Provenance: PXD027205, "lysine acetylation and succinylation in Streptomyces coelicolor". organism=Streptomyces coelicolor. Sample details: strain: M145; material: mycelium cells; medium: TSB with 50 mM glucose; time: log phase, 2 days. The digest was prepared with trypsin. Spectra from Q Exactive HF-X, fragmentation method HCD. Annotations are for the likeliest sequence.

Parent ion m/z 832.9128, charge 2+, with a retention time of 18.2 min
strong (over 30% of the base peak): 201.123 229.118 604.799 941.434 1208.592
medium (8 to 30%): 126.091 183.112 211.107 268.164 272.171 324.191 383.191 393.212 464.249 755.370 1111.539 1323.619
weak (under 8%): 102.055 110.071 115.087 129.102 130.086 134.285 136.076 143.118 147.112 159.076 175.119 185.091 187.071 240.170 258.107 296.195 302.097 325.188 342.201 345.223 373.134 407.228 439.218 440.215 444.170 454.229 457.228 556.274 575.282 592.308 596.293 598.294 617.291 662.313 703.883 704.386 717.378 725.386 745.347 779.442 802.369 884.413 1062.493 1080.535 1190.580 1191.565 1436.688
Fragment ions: 147.112 y1, 407.228 y3, 464.249 y4, 592.308 y5, 755.370 y6, 884.413 y7, 941.434 y8, 1111.539 y9, 556.274 y9^2, 1208.592 y10, 604.799 y10^2, 1323.619 y11, 662.313 y11^2, 229.118 b2, 342.201 b3, 457.228 b4, 129.102 y1-H2O, 130.086 y1-NH3, 575.282 y5-NH3, 1190.580 y10-H2O, 1191.565 y10-NH3, 211.107 b2-H2O, 324.191 b3-H2O, 439.218 b4-H2O, 102.055 a1, 201.123 a2, 159.076 internal-GE-CO, 187.071 internal-GE, 240.170 internal-PK(ac)-CO, 268.164 internal-PK(ac), 325.188 internal-PK(ac)G, 383.191 internal-DPK(ac), 440.215 internal-DPK(ac)G, 454.229 internal-PK(ac)GE, 617.291 internal-PK(ac)GEY, 745.347 internal-PK(ac)GEYQ, 126.091 immonium K(ac)-NH3, 136.076 immonium Y, 143.118 immonium K(ac)
Candidates, best first:
1. EVLDPK(ac)GEYQGPYK | 99%
Elemental formula: C76H113N17O25
Theoretical neutral mass: 1663.8094 Da
Intensity explained: 83%
Bond coverage: 11 of 13
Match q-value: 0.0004
Protein: Oligopeptide-binding lipoprotein (SCO5477, O86572)
Protein positions: 174-187
Species: Streptomyces coelicolor
Precursor neutral mass: 1663.811 Da